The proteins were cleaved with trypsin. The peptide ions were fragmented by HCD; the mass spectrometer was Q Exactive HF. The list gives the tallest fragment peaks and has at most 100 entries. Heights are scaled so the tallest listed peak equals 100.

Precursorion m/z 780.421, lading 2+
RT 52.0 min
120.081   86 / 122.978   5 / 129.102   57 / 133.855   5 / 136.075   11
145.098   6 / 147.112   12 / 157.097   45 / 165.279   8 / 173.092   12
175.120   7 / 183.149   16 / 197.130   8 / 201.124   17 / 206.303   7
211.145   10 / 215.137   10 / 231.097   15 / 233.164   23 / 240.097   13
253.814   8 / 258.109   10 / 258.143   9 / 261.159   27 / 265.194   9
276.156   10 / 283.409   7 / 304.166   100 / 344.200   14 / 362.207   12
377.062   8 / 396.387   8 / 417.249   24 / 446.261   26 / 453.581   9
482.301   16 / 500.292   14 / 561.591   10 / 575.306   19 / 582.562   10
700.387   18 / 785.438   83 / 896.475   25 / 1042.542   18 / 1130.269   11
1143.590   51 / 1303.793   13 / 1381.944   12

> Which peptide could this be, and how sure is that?
(carb)-IFLTEQPLEGLEK - 90%

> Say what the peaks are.
120.081  F immonium
129.102  a1
147.112  y1
157.097  b1
183.149  internal-PL-CO
197.130  internal-LT-H2O
211.145  internal-PL
215.137  internal-LT
231.097  internal-TE
233.164  internal-FL-CO
240.097  internal-EQ-H2O
258.109  internal-EQ
258.143  y2-H2O
261.159  internal-FL
276.156  y2
304.166  b2
344.200  internal-FLT-H2O
362.207  internal-FLT
417.249  b3
446.261  y4
500.292  b4-H2O
575.306  y5
785.438  y7
896.475  y8-NH3
1042.542  y9
1143.590  y10